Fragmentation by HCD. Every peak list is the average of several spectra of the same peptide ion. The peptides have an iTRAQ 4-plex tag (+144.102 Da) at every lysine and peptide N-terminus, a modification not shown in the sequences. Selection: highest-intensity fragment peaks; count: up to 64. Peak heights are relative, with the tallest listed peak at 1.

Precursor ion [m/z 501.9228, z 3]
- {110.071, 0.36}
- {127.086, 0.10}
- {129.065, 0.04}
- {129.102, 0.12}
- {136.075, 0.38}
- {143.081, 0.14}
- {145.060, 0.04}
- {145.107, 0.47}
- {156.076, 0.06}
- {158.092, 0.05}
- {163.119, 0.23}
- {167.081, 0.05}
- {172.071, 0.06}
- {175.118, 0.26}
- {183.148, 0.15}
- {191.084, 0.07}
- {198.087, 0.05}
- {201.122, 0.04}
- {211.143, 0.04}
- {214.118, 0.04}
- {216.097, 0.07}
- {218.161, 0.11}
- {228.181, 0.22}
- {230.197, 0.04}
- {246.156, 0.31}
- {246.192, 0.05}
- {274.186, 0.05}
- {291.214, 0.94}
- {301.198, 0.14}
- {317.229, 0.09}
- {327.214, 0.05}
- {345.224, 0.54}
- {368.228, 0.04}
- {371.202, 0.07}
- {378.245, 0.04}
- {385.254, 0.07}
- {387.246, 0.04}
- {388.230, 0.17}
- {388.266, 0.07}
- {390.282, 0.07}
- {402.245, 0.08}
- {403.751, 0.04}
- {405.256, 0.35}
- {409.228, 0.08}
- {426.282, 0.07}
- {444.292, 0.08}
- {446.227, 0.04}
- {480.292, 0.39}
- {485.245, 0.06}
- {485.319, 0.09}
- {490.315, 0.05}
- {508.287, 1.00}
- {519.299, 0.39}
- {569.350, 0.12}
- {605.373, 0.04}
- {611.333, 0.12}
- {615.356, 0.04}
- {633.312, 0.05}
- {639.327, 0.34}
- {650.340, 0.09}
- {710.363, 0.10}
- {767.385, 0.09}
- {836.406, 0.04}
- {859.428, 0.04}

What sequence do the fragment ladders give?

Precursor m/z = 501.9228, charge = 3+, neutral mass = 1502.747 Da.

With water plus a proton (19.018) as the starting point, the y ladder from the C-terminus reads:
y1 291.214: +272.196 = K(+144.10)
y2 405.256: +114.042 = N
y3 519.299: +114.043 = N
y4 650.340: +131.041 = M
Difference between MH+ and the last y ion: 853.41 = a gap of unknown composition

b ions read from the N-terminal end; the starting point is a proton (1.007):
b1 246.156: +245.149 = T with the terminal +144.10
b2 345.224: +99.068 = V
b3 508.287: +163.063 = Y
b4 639.327: +131.040 = M
b5 710.363: +71.036 = A
b6 767.385: +57.022 = G

Joining the ladders at b 767.385 and y 650.340: 87.04 = S

Matched to TVYMAGSMNNK, 1502.747 Da calc.

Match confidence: near certain
Peak identities:
- 291.21: y1
- 405.26: y2
- 519.30: y3
- 650.34: y4
- 246.16: b1
- 345.22: b2
- 508.29: b3
- 639.33: b4
- 710.36: b5
- 767.39: b6
- 274.19: y1-NH3
- 387.25: y2-H2O
- 388.23: y2-NH3
- 633.31: y4-NH3
- 327.21: b2-H2O
- 836.41: b7-H2O
- 218.16: a1
- 317.23: a2
- 480.29: a3
- 611.33: a4
- 129.07: internal-AG
- 145.06: internal-GS
- 198.09: internal-AGS-H2O
- 216.10: internal-AGS
- 136.08: Y immonium
- 145.11: cleaved tag